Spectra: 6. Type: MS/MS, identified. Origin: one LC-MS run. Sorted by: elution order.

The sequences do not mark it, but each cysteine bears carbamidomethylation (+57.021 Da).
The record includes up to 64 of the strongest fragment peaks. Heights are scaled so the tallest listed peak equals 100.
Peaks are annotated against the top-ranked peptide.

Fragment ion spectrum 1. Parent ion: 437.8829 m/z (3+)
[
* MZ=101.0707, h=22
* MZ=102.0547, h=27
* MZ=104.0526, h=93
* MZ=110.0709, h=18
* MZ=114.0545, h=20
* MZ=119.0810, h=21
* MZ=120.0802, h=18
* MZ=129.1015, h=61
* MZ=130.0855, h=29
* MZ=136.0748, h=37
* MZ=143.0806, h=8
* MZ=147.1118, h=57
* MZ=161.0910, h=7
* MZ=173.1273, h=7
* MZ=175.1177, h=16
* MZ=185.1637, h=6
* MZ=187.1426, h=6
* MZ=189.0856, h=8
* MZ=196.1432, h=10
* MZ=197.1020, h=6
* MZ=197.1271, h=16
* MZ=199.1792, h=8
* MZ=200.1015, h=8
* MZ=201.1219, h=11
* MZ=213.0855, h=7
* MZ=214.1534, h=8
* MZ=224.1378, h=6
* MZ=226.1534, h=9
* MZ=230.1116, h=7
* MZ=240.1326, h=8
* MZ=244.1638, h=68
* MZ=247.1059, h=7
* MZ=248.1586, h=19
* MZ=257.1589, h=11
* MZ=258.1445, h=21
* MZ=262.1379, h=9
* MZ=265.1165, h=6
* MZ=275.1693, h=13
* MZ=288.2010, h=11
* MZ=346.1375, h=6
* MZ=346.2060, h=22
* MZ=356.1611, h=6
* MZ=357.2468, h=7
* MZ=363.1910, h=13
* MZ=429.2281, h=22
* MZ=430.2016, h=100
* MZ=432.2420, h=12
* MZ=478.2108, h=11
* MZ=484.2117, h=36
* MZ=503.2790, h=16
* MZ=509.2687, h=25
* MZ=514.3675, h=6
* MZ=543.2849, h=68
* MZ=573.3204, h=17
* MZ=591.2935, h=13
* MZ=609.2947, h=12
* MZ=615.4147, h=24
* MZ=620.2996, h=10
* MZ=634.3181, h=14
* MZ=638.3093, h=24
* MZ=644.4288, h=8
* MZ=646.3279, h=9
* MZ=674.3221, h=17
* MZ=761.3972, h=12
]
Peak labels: 147.11 [y1 +K] | 275.17 [y2 +Q] | 346.21 [y3 +A] | 509.27 [y4 +Y] | 638.31 [y5 +E] | 430.20 [b4] | 543.28 [b5 +L] | 674.32 [b6 +M] | 129.10 [y1-H2O] | 130.09 [y1-NH3] | 257.16 [y2-H2O] | 258.14 [y2-NH3] | 620.30 [y5-H2O] | 197.10 [b2-NH3] | 646.33 [a6] | 200.10 [internal-AQ] | 101.07 [Imm-Q] | 102.05 [Imm-E] | 104.05 [Imm-M] | 136.07 [Imm-Y]
Shortlist:
  GRTDLMEYAQK	confident
Theoretical neutral mass: 1310.6289 Da; Precursor error: -1.5 ppm; Bond coverage: 7 of 10; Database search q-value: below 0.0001

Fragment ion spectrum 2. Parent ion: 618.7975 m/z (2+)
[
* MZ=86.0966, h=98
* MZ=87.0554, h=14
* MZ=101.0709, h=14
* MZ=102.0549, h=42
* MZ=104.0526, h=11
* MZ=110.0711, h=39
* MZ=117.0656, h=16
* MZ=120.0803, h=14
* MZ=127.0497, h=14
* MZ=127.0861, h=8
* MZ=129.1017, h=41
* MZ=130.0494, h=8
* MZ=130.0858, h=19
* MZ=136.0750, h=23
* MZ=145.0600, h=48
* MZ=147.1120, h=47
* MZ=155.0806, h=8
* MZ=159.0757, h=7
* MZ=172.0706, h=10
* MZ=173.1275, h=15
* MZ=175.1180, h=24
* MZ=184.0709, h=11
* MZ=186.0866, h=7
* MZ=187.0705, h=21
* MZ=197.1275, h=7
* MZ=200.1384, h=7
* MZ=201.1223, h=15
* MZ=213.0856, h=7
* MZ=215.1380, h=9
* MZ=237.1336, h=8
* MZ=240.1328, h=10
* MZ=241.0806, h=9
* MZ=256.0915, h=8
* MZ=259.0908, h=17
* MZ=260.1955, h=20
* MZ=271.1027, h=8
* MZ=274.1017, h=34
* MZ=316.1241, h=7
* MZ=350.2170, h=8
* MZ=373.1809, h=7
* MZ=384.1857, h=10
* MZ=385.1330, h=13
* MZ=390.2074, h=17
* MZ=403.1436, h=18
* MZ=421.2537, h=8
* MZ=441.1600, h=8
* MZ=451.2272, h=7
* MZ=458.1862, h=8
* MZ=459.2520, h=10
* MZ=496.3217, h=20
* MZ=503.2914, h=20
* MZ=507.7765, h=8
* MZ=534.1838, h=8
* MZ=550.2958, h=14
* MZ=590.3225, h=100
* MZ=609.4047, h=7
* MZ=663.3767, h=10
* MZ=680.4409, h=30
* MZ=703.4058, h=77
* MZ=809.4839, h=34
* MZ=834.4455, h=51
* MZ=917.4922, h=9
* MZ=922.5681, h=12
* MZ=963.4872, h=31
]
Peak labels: 175.12 [y1 +R] | 390.21 [y3 +NT] | 503.29 [y4 +I] | 590.32 [y5 +S] | 703.41 [y6 +L] | 834.45 [y7 +M] | 963.49 [y8 +E] | 145.06 [b2 +SG] | 274.10 [b3 +E] | 403.14 [b4 +E] | 534.18 [b5 +M] | 373.18 [y3-NH3] | 127.05 [b2-H2O] | 256.09 [b3-H2O] | 385.13 [b4-H2O] | 117.07 [a2] | 159.08 [internal-GE-CO] | 173.13 [internal-LS-CO] | 187.07 [internal-GE] | 201.12 [internal-LS] | 241.08 [internal-EE-H2O] | 259.09 [internal-EE] | 86.10 [Imm-L/I] | 87.06 [Imm-N] | 102.05 [Imm-E] | 104.05 [Imm-M]
Shortlist:
  SGEEMLSINTR	confident
Theoretical neutral mass: 1235.5816 Da; Precursor error: -0.9 ppm; Bond coverage: 8 of 10; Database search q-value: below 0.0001
Further peaks fit a co-eluting peptide: GSGNLEAIHVIK [z=2] - 147.11 [y1] | 260.20 [y2] | 316.12 [b4] | 496.32 [y4] | 609.40 [y5] | 680.44 [y6] | 809.48 [y7] | 922.57 [y8]

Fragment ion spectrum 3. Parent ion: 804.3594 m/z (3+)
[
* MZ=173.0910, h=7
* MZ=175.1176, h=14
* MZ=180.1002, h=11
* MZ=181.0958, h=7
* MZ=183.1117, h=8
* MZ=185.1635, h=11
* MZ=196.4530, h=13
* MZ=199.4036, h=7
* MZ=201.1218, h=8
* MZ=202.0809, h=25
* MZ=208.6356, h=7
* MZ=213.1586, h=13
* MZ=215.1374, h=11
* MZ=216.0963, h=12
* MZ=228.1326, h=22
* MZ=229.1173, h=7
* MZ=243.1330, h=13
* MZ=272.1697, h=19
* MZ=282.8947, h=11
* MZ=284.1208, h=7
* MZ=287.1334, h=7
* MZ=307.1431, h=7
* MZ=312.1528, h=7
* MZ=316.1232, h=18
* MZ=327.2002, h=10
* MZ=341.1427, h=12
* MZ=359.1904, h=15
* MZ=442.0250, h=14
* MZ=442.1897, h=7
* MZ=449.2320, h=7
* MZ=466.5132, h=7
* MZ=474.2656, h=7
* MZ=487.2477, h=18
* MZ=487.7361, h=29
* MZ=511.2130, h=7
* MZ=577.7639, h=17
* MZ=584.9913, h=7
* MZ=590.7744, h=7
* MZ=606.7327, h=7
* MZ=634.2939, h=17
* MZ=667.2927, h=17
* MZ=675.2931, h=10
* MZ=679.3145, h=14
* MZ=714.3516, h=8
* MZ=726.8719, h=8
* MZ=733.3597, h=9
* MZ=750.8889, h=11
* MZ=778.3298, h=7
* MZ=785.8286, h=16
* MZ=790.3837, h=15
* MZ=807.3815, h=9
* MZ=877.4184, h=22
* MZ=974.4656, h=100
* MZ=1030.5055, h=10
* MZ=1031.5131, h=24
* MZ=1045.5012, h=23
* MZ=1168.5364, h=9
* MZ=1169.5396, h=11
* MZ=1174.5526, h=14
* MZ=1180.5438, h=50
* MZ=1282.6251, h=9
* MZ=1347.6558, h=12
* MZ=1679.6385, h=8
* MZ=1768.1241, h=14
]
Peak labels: 175.12 [y1 +R] | 474.27 [y4 +AEV] | 634.29 [y5 +C] | 733.36 [y6 +V] | 790.38 [y7 +G] | 877.42 [y8 +S] | 974.47 [y9 +P] | 487.74 [y9++] | 1045.50 [y10 +A] | 1174.55 [y11 +E] | 173.09 [b2 +TA] | 287.13 [b3 +N] | 778.33 [b8-H2O] | 341.14 [internal-PEN] | 442.19 [internal-PENT]
Shortlist:
  TANSFSTSPENTEAPSGVCAEVR	fairly confident
Theoretical neutral mass: 2410.0707 Da; Precursor error: -5.9 ppm; Bond coverage: 11 of 22; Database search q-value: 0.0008
Further peaks fit a co-eluting peptide: NSNLPEFGDSVSAGSK [z=2] - 202.08 [b2] | 316.12 [b3] | 449.23 [y5] | 807.38 [y9] | 1180.54 [y12]

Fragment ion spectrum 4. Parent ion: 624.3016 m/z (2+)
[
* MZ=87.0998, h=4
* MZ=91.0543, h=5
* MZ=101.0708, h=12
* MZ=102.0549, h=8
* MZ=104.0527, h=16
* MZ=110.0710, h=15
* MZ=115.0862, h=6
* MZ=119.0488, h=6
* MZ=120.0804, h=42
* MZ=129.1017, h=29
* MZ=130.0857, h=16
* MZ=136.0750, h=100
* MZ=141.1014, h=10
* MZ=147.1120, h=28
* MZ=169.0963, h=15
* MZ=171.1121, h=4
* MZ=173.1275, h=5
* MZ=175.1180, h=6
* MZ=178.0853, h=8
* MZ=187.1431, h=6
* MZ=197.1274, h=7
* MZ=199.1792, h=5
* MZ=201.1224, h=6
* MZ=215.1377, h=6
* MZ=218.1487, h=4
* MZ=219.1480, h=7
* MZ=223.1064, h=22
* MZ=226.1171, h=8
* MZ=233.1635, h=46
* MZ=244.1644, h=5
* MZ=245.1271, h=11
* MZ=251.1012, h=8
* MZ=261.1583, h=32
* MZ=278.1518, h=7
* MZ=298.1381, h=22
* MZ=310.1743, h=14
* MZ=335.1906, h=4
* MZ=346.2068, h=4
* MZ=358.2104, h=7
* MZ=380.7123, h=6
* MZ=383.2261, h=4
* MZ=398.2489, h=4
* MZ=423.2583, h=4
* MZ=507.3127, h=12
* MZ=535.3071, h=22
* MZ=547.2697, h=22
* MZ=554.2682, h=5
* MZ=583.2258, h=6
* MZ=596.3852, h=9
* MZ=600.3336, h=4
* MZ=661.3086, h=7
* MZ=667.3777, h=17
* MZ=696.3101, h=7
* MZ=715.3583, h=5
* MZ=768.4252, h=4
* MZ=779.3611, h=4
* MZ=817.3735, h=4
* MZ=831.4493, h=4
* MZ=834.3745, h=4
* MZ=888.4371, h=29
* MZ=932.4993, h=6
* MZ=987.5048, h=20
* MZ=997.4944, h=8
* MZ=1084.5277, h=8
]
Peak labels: 147.11 [y1 +K] | 310.17 [y2 +Y] | 423.26 [y3 +I] | 667.38 [y5 +PF] | 768.43 [y6 +T] | 997.49 [y8 +DN] | 1084.53 [y9 +S] | 251.10 [b2 +YS] | 129.10 [y1-H2O] | 130.09 [y1-NH3] | 223.11 [a2] | 358.21 [internal-PFI] | 120.08 [Imm-F] | 136.08 [Imm-Y]
Shortlist:
  YSDNTPFIYK	confident
Theoretical neutral mass: 1246.5870 Da; Precursor error: +1.3 ppm; Bond coverage: 7 of 9; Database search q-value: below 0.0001
Further peaks fit a co-eluting peptide: IFVGGLNPDTSK [z=2] - 261.16 [b2] | 335.19 [y3] | 547.27 [y5] | 661.31 [y6] | 888.44 [y9] | 987.50 [y10]

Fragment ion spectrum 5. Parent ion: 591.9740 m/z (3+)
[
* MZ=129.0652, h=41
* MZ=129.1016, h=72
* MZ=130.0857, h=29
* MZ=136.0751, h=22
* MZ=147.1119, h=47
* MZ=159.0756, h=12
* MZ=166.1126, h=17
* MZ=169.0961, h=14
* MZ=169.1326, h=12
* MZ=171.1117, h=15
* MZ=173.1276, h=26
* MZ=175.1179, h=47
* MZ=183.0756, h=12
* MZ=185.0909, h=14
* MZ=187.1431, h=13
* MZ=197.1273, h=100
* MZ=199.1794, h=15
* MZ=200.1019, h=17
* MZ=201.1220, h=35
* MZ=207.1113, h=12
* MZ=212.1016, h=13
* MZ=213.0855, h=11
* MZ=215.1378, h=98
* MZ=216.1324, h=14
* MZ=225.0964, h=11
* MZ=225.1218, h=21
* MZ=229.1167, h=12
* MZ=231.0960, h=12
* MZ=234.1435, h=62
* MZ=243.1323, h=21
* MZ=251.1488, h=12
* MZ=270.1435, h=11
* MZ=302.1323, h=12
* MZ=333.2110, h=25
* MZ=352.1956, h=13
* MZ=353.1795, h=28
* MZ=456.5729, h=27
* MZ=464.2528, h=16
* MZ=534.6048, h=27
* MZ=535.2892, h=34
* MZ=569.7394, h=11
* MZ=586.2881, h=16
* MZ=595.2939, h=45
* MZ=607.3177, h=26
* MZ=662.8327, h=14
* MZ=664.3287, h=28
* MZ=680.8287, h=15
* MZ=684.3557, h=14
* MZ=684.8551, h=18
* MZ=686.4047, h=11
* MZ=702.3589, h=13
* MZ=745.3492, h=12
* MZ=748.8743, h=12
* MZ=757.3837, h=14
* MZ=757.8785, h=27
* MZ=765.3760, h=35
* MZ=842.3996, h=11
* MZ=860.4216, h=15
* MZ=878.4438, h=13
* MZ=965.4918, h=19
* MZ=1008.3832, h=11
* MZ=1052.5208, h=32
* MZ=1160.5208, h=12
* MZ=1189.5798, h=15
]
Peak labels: 147.11 [y1 +K] | 234.14 [y2 +S] | 333.21 [y3 +V] | 464.25 [y4 +M] | 535.29 [y5 +A] | 664.33 [y6 +E] | 765.38 [y7 +T] | 965.49 [y9 +SL] | 1052.52 [y10 +S] | 1189.58 [y11 +H] | 595.29 [y11++] | 702.36 [y13++ +TI] | 243.13 [b2 +EI] | 129.10 [y1-H2O] | 130.09 [y1-NH3] | 216.13 [y2-H2O] | 757.38 [y14-H2O++] | 757.88 [y14-NH3++] | 225.12 [b2-H2O] | 353.18 [b3-H2O] | 215.14 [a2] | 586.29 [prec-NH3+++] | 173.13 [internal-SL-CO] | 201.12 [internal-SL] | 213.09 [internal-TE-H2O] | 225.10 [internal-HS] | 231.10 [internal-TE] | 251.15 [internal-IH] | 302.13 [internal-TEA] | 352.20 [internal-TIH]
Shortlist:
  EIQTIHSSLTEAMVSK	confident
Theoretical neutral mass: 1772.8978 Da; Precursor error: +1.3 ppm; Bond coverage: 12 of 15; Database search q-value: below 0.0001

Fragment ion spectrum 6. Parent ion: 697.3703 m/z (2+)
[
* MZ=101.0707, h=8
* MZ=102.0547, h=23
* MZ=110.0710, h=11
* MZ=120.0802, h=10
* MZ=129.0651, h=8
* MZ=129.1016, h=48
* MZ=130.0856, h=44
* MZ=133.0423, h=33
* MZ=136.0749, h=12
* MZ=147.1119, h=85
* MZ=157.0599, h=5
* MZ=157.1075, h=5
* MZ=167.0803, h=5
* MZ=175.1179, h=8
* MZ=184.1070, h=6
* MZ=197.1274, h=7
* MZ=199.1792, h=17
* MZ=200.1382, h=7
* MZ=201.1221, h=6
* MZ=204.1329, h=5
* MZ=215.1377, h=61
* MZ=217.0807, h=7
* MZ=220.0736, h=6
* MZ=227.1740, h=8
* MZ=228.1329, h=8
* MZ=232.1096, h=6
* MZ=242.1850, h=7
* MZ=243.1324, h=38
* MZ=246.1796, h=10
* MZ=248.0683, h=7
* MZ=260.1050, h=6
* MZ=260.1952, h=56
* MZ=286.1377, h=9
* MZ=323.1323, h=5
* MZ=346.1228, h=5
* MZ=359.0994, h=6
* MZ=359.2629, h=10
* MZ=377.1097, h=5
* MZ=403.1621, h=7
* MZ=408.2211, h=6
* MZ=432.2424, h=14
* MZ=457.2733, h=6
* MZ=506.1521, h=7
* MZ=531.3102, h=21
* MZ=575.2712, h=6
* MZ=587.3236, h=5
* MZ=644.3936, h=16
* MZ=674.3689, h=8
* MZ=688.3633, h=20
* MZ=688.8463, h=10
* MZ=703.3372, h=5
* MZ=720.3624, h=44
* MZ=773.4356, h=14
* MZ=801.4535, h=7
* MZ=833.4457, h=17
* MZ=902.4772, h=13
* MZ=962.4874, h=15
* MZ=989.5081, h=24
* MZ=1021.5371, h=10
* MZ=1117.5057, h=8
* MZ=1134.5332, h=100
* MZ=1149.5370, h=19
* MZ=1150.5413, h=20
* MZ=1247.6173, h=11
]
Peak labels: 147.11 [y1 +K] | 260.20 [y2 +I] | 432.24 [y4 +GD] | 674.37 [y6 +IE] | 720.36 [b6] | 833.45 [b7 +I] | 962.49 [b8 +E] | 1134.53 [b10 +GD] | 1247.62 [b11 +I] | 129.10 [y1-H2O] | 130.09 [y1-NH3] | 242.19 [y2-H2O] | 587.32 [b5-H2O] | 703.34 [b6-NH3] | 408.22 [b7-H2O++] | 1117.51 [b10-NH3] | 688.36 [prec-H2O++] | 688.85 [prec-NH3++] | 197.13 [internal-LT-H2O] | 215.14 [internal-LT] | 243.13 [internal-IE] | 286.14 [internal-GDI] | 102.05 [Imm-E] | 120.08 [Imm-F]
Shortlist:
  RFLTSDIEGDIK	fairly confident
Theoretical neutral mass: 1392.7249 Da; Precursor error: +0.8 ppm; Bond coverage: 5 of 11; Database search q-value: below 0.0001

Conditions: Organism: Sparus aurata. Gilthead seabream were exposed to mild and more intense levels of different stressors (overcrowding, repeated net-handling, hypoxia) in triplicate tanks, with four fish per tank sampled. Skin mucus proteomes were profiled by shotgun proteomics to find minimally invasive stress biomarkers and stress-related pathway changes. Sample conditions: material: skin mucus; treatment: hypoxia. The digesting enzyme was trypsin. Instrument for these spectra: Q Exactive.